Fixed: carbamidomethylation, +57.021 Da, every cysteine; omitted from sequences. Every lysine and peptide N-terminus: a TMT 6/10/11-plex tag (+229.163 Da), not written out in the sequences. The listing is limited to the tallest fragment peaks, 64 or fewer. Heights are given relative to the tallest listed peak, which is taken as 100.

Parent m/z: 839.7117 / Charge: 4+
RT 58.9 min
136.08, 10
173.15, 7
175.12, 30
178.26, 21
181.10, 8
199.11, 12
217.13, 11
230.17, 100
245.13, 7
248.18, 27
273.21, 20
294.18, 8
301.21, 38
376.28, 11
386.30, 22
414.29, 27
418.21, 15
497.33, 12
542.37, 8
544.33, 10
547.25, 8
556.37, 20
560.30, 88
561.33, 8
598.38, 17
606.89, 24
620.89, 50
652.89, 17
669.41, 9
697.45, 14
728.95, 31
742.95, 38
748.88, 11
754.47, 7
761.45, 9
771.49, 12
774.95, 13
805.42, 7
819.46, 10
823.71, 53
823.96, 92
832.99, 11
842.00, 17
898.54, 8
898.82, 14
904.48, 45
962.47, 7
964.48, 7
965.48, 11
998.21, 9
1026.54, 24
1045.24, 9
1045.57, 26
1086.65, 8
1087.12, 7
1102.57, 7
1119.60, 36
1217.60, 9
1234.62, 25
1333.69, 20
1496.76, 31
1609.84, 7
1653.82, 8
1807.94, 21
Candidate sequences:
1. ALM[Oxidation]TVGKEPFPTIYVDSQKENER	99%
Mods: oxidation on M3
Formula: C141[13C]12H246N33[15N]3O45S
Monoisotopic mass: 3354.8102 Da
Precursor error: +2.2 ppm
Share of listed intensity explained: 69%
Order taken from the database: G6-E8, P9-F10, P11-T12, S17-K19, N21-E22
Identified fragments: {"136.08": "imm(Y)", "175.12": "y(1)+", "181.10": "internal-PT-H2O", "199.11": "internal-PT", "217.13": "internal-PF-CO", "230.17": "cleaved tag", "245.13": "internal-PF", "273.21": "a(1)+", "301.21": "b(1)+", "386.30": "a(2)+", "414.29": "b(2)+", "418.21": "y(3)+", "497.33": "b(3)-CH4SO+", "544.33": "internal-GKE", "547.25": "y(4)+", "560.30": "y(7)++", "561.33": "b(3)+", "598.38": "b(4)-CH4SO+", "652.89": "b(8)++", "697.45": "b(5)-CH4SO+", "748.88": "y(10)++", "754.47": "b(6)-CH4SO+", "761.45": "b(5)+", "774.95": "b(10)++", "805.42": "y(11)++", "823.71": "p-CH4SO++++", "823.96": "p-CH4SO++++ iso1", "898.82": "y(19)+++", "904.48": "y(13)++", "1026.54": "y(15)++", "1102.57": "y(7)-NH3+", "1119.60": "y(7)+", "1217.60": "y(8)-NH3+", "1234.62": "y(8)+", "1333.69": "y(9)+", "1496.76": "y(10)+", "1609.84": "y(11)+", "1807.94": "y(13)+"}

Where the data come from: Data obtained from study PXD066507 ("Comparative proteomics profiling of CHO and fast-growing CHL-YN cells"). The sample originates from Cricetulus griseus. Experimental condition: tmt channels: CHO-K1-IgG cells, CHL-YN-IgG cells, lung tissue (triplicates); fraction: 24. Proteins were cut into peptides with trypsin. Instrument: Orbitrap Fusion Lumos, HCD.